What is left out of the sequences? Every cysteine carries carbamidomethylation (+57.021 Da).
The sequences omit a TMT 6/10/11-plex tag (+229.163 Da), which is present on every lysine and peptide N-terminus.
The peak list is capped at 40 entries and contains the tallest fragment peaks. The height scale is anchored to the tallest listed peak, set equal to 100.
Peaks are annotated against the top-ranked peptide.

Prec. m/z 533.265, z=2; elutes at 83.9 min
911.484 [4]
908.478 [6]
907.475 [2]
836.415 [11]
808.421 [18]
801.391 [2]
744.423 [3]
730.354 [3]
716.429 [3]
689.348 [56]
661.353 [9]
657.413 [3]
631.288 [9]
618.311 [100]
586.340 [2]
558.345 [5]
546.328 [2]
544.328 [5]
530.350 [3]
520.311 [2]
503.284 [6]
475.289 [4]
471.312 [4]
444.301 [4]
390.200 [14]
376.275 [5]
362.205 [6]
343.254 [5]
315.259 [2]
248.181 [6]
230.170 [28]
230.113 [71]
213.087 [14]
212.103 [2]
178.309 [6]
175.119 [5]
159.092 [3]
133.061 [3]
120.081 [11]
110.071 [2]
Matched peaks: [(618.31, "b3+"), (230.11, "y2+"), (689.35, "b4+"), (230.17, "whole tag"), (808.42, "a5+"), (213.09, "y2-NH3+"), (390.20, "b1+"), (836.42, "b5+"), (120.08, "imm F"), (661.35, "a4+"), (362.21, "a1+"), (503.28, "b2+"), (475.29, "a2+"), (133.06, "y1+"), (212.10, "y2-H2O+")]
Proposed peptides:
1. CLDAFPN (99%)
Elemental formula: C44[13C]4H73N10[15N]O14S | Calculated mass: 1064.5164 Da | Matched intensity: 78% | Neutral mass: 1064.515 Da

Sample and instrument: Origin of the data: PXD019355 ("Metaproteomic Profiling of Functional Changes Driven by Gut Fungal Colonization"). This one is from Mus musculus. Gnotobiotic mice were colonized with a bacterial consortium, a fungal consortium, both, or kept germ-free to study how gut fungi change the host proteome. Jejunal tissue was analysed with TMT 6-plex labelling, with several samples mixed in each run. Jejunal tissue lysed by bead-beating, trypsin digested, TMT 6-plex labelled, C18 nanoLC 120 min gradient, Orbitrap Fusion Lumos with MS2 and MS3 (SPS) acquisition. Conditions of this sample: material: jejunal tissue. Digestion enzyme: trypsin. MS2 spectra: HCD, acquired on Orbitrap Fusion Lumos.